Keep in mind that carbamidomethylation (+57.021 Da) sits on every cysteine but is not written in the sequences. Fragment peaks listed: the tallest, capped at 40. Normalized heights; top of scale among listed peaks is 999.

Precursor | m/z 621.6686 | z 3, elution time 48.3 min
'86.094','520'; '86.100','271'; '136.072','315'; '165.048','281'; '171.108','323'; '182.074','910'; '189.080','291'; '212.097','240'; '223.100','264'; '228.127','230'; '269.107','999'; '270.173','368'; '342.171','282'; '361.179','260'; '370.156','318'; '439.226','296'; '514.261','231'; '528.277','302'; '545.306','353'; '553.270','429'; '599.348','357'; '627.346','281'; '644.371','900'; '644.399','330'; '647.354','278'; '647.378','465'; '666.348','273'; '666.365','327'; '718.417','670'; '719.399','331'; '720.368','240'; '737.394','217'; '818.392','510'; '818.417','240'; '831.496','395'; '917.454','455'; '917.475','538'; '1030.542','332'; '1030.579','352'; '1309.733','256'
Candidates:
1) VAVFNLPNLNNLAITSY - probable
Chemical formula: C86H135N21O25
Calculated monoisotopic mass: 1861.9938 Da
Organism: Helicobacter pylori
Observed mass: 1861.984 Da
Order taken from the database: V1-A2, F4-L6, P7-L12, A13-I14
Peak annotations: [(269.11, "y2"), (182.07, "y1"), (644.37, "b6"), (86.09, "imm(L/I)"), (270.17, "b3"), (171.11, "b2"), (370.16, "y3"), (136.07, "imm(Y)"), (439.23, "int(NLPN)"), (342.17, "int(NLN)"), (627.35, "b6-NH3"), (666.35, "int(PNLNNL)"), (361.18, "int(VFN)"), (1309.73, "b12"), (514.26, "b5-NH3")]

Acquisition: The digestion used trypsin.